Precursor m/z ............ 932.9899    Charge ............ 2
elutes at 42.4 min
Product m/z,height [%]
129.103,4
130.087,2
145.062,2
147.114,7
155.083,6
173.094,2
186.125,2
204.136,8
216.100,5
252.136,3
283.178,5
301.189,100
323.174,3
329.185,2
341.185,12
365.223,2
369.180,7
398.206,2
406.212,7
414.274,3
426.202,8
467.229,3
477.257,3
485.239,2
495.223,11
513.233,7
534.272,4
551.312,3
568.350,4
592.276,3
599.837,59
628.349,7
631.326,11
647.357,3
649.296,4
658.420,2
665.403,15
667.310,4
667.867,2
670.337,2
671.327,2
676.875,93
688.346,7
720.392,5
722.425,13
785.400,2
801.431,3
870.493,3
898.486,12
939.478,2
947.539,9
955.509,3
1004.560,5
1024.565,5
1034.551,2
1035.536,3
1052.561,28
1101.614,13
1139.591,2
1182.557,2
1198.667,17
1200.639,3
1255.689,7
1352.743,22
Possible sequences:
1) (pyro)-QGSLGSPGPPGPQGPPGLPGK - very high, 99%
PTMs: cyclisation to pyroglutamate on the N-terminus
Formula: C83H129N23O26
Monoisotopic mass: 1863.9479 Da
Bonds covered: 15 of 20
From protein: Acetylcholinesterase collagenic tail peptide (COLQ, Q9Y215)
Residues: 95-115
Species: Homo sapiens
Ions assigned:
ion	m/z
y1	147.114
y2	204.136
y3	301.189
y4	414.274
y6	568.350
y7	665.403
y8	722.425
y10	947.539
y11	1004.560
y12	1101.614
y12 2+	551.312
y13	1198.667
y13 2+	599.837
y14	1255.689
y14 2+	628.349
y15	1352.743
y15 2+	676.875
y16 2+	720.392
b4	369.180
b5	426.202
b6	513.233
b8	667.310
y1-H2O	129.103
y1-NH3	130.087
y2-H2O	186.125
y3-H2O	283.178
b6-H2O	495.223
b7-H2O	592.276
b8-H2O	649.296
b14-H2O	1182.557
a4	341.185
a5	398.206
a6	485.239
internal GS	145.062
internal PG	155.083
internal PGP	252.136
internal PPGL	365.223
internal PGPPG	406.212
internal PPGPQG	534.272

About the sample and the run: Species sampled: Homo sapiens. Fragmentation method: HCD.